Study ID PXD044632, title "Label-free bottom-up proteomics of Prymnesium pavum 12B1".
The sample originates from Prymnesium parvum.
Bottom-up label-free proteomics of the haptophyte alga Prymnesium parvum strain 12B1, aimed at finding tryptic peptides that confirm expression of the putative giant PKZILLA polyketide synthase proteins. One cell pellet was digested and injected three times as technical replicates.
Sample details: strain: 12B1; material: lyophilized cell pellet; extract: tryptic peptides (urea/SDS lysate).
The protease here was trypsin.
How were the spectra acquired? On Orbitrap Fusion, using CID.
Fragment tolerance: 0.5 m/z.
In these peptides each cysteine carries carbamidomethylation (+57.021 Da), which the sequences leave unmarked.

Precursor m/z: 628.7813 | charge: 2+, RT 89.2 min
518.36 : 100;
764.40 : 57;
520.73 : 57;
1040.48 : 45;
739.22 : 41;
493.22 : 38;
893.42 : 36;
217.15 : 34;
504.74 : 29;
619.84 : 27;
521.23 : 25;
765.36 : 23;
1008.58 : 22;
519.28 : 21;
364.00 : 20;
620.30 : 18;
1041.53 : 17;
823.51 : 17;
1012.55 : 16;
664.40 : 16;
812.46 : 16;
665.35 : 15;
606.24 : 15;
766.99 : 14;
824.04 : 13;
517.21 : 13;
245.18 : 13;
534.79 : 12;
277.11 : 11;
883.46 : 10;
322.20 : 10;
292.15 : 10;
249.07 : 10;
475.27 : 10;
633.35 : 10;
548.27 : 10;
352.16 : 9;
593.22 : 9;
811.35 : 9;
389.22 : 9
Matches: {"SEFEMDPVFR": "very high, 99%"}
Mods: none; Calculated monoisotopic mass: 1255.5543 Da; Error: -5.0 ppm; Intensity explained: 61%; Cleavages seen: 6 of 9; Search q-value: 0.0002; Protein's organism: Prymnesium parvum; Observed mass: 1255.548 Da; Order not fixed by the main ion series: S1-E2, P7-V8, F9-R10
Peaks accounted for: {"b2": 217.15, "y2": 322.20, "b4-H2O": 475.27, "b4": 493.22, "y4": 518.36, "y4 13C": 519.28, "y8++": 520.73, "b5-H2O": 606.24, "p-H2O++": 619.84, "y5": 633.35, "b6": 739.22, "y6": 764.40, "y6 13C": 765.36, "y7": 893.42, "y8": 1040.48, "y8 13C": 1041.53}